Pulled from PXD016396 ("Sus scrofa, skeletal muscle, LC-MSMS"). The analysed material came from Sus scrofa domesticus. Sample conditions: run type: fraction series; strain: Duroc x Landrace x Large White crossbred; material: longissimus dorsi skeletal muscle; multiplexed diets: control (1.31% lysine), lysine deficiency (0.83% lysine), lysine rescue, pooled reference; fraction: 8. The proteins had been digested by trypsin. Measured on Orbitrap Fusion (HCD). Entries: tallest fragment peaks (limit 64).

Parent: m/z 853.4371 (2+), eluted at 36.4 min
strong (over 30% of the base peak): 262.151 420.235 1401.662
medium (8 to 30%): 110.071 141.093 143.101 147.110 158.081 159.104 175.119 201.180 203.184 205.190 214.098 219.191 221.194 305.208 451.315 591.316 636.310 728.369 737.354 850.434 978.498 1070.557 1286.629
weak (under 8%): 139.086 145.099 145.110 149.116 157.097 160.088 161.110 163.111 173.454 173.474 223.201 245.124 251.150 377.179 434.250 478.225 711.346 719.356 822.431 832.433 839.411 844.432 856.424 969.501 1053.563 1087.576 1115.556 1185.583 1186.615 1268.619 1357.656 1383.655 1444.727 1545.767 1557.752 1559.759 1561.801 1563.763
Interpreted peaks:
175.119 y1
262.151 y2
377.179 y3
478.225 y4
591.316 y5
728.369 y6
856.424 y7
969.501 y8
1070.557 y9
1185.583 y10
1286.629 y11
420.235 b1
636.310 b3
737.354 b4
850.434 b5
978.498 b6
1115.556 b7
1444.727 b10
245.124 y2-NH3
711.346 y6-NH3
839.411 y7-NH3
1268.619 y11-H2O
719.356 b4-H2O
832.433 b5-H2O
844.432 p-H2O^2
251.150 internal HL
110.071 H immonium
Candidate: [iTRAQ8plex]-DTDTLQHLTDSR (confidence 99%)
PTMs: an iTRAQ 8-plex tag on the N-terminus
Calculated mass: 1704.8585 Da
Share of listed intensity explained: 57%
Residues whose order the peaks leave open: none